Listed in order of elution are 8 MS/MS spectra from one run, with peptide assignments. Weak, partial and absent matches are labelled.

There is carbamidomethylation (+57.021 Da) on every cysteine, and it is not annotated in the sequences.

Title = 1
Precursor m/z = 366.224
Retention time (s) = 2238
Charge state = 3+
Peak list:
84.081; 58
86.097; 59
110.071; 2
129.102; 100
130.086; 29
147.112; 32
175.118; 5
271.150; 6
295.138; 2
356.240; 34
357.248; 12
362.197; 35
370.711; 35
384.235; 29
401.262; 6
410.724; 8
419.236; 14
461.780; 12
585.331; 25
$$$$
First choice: RGGLKGGNPLK
Confidence: 99%
Competing matches: -
Modifications: none; Matched intensity: 94%; Neutral mass: 1095.650 Da; Residues the ladder does not order: R1-G3, G6-N8
Identified fragments:
Imm-K-NH3	84.08
Imm-L/I	86.10
y1-H2O	129.10
y1-NH3	130.09
y1	147.11
b3	271.15
a4	356.24
y3	357.25
b8-NH3++	362.20
b8++	370.71
b4	384.24
b9-NH3++	410.72
b9++	419.24
y6	585.33

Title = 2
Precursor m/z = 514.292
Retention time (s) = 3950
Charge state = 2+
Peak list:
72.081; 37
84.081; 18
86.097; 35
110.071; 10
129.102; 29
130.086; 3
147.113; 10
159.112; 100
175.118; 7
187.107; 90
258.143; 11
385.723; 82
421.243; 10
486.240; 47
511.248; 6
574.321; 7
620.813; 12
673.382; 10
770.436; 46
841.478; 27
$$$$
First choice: SVAPVDQAIK
Confidence: 99%
Competing matches: -
Modifications: none; Matched intensity: 87%; Neutral mass: 1026.569 Da; Residues the ladder does not order: S1-V2, D6-I9
Identified fragments:
Imm-V	72.08
Imm-K-NH3	84.08
Imm-L/I	86.10
y1-H2O	129.10
y1-NH3	130.09
y1	147.11
a2	159.11
b2	187.11
b3	258.14
y7++	385.72
y8++	421.24
int PVDQA	511.25
y5	574.32
y6	673.38
y7	770.44
y8	841.48

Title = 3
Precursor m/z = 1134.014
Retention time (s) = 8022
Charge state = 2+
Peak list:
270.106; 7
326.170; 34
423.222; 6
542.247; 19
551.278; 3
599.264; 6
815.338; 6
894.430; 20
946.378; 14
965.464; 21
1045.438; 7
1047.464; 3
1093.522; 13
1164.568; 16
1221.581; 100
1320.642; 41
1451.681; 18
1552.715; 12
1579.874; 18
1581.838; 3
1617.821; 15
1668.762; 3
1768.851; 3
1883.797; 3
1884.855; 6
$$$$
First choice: GDPLDTDTMVGAQASQQQFEK selected as M+1
Confidence: 90%
Competing matches: -
Modifications: none; Matched intensity: 82%; Neutral mass: 2266.013 Da (M+1 peak); Residues the ladder does not order: G1-P3, D5-T6, S15-Q17, F19-K21
Identified fragments:
b3	270.11
int DPL	326.17
y3	423.22
y4	551.28
b6	599.26
b8	815.34
y7	894.43
b9	946.38
y8	965.46
b10	1045.44
y9	1093.52
y10	1164.57
y11	1221.58
y12	1320.64
y13	1451.68
y14	1552.72
y17	1883.80

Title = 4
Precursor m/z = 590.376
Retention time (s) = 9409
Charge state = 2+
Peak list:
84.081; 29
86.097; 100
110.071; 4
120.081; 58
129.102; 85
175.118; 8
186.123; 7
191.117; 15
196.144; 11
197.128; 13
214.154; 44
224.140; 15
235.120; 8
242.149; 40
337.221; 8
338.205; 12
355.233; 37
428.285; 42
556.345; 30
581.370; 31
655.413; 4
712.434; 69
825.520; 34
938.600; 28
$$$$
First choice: QLLLGVGAPLAK
Confidence: 75%
Competing matches: QLILGVGAPLAK (prob. 25%)
These differ only by I and L, which have the same mass.
Neutral mass: 1178.737 Da
Identified fragments under the best match:
Imm-K-NH3	84.08
Imm-L/I	86.10
y1-H2O	129.10
a2	214.15
b2-H2O	224.14
b2	242.15
b3-H2O	337.22
b3-NH3	338.21
b3	355.23
y4	428.29
y6	556.35
p-H2O++	581.37
y7	655.41
y8	712.43
y9	825.52
y10	938.60

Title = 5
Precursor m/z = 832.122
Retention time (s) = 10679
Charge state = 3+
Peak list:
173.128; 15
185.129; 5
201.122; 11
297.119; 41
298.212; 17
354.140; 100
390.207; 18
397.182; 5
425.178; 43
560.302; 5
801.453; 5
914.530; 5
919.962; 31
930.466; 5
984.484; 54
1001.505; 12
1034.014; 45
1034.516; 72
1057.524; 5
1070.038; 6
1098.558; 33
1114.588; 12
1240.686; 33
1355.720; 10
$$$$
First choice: IAIVTTGGAGGQIDPTQIQIADLNK
Confidence: 45%
Competing matches: LAIVTTGGAGGQIDPTQIQIADLNK (prob. 45%)
These differ only by I and L, which have the same mass.
Neutral mass: 2493.344 Da
Identified fragments under the best match:
b2	185.13
b3	298.21
y5	560.30
y7	801.45
y8	914.53
y11	1240.69
y12	1355.72

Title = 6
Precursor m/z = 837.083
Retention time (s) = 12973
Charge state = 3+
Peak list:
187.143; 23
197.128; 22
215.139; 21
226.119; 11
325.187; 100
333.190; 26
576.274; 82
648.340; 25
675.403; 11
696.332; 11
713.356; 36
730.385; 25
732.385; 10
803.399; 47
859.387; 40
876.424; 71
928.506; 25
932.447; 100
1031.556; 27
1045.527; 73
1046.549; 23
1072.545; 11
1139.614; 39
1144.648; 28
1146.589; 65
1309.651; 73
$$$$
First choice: VTGNNGAVYPVQYTLENIGGEWK
Confidence: 65%
Competing matches: VTGNNGAVYPVQYTLENLGGEWK (prob. 20%)
These differ only by I and L, which have the same mass.
Neutral mass: 2508.227 Da
Identified fragments under the best match:
int TL-CO	187.14
int PV	197.13
int TL	215.14
int PVQ	325.19
y2	333.19
y5	576.27
b8-NH3	696.33
b8	713.36
y7	803.40
b9-NH3	859.39
b9	876.42
y8	932.45
y9	1045.53
b11	1072.55
y10	1146.59
y11	1309.65

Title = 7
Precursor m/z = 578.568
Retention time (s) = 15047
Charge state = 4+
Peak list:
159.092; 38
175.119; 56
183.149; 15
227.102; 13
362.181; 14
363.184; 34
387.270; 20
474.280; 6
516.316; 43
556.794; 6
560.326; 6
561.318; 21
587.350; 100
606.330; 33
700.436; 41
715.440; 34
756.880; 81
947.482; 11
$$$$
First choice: KMVERELPEVWDVLAEVIR
Confidence: 90%
Competing matches: -
Modifications: none; Matched intensity: 75%; Neutral mass: 2310.243 Da; Residues the ladder does not order: K1-E9, W11-D12, V17-I18
Identified fragments:
Imm-W	159.09
y1	175.12
int PE	227.10
y3	387.27
y4	516.32
b9++	556.79
y5	587.35
b10++	606.33
y6	700.44
b12++	756.88

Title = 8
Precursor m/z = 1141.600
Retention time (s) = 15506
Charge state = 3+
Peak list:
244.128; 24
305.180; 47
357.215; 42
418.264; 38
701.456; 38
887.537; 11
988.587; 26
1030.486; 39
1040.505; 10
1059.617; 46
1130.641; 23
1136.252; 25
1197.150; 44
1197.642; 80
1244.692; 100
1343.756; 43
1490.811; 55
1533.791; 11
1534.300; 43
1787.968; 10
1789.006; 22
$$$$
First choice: DKISTGNWQPHLGNSPSLFVNAATWGLLLTGK
Confidence: 90%
Competing matches: -
Modifications: none; Matched intensity: 87%; Neutral mass: 3421.778 Da; Residues the ladder does not order: D1-K2, S4-Q9, P10-L18, G26-L28, T30-K32
Identified fragments:
b2	244.13
y3	305.18
b3	357.22
y4	418.26
y7	701.46
y8	887.54
y9	988.59
b9	1030.49
b19++	1040.51
y10	1059.62
y11	1130.64
y23++	1197.15
y23++ iso1	1197.64
y12	1244.69
y13	1343.76
y14	1490.81
y29++	1533.79

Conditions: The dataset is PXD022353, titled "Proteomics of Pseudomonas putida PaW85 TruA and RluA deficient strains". Biological source: Pseudomonas putida KT2440. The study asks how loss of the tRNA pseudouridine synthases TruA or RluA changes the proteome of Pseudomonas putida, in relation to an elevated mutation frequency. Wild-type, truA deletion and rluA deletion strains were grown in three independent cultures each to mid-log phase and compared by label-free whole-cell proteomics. Recorded for this sample: strain: PaW85 (KT2440 isogenic); material: whole cells; genotype: wild type; medium: M9 glucose + casamino acids; time: mid-log phase. The proteins underwent trypsin digestion. Source instrument: LTQ Orbitrap XL.